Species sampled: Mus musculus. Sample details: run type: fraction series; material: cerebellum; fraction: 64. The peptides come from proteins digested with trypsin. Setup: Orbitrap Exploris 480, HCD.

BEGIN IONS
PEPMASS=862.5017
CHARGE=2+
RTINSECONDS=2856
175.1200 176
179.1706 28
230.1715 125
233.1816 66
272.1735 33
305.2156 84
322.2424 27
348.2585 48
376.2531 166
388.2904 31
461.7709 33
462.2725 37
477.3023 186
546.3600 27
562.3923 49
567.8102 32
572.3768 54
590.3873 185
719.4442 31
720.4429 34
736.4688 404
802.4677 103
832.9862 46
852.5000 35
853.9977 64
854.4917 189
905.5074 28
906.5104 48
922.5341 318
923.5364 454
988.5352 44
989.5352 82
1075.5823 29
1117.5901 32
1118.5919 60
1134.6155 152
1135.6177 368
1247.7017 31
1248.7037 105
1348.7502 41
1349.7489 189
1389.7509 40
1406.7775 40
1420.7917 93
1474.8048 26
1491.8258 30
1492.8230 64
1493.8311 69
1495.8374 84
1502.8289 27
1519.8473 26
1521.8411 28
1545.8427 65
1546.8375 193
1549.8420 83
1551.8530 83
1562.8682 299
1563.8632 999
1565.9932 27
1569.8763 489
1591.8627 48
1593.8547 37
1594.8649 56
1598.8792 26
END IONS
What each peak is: 175.1200 [y1 +R], 736.4688 [y3 +K[+304.2071]E], 922.5341 [y5 +AD], 461.7709 [y5++], 1134.6155 [y7 +PD], 567.8102 [y7++], 1247.7017 [y8 +L], 1348.7502 [y9 +T], 376.2531 [b1 +[+304.2071]-A], 477.3023 [b2 +T], 590.3873 [b3 +L], 802.4677 [b5 +PD], 988.5352 [b7 +AD], 719.4442 [y3-NH3], 905.5074 [y5-NH3], 1117.5901 [y7-NH3], 572.3768 [b3-H2O], 348.2585 [a1], 562.3923 [a3], 305.2156 [cleaved tag], 462.2725 [y5++ 13C]
Sequences that fit:
- [+304.2071]-ATLPDADK[+304.2071]ER: 0.99
Monoisotopic mass: 1722.9761 Da
From protein: Alpha-actinin-1 (Actn1, Q7TPR4)
Protein positions: 556-565
Protein's organism: Mus musculus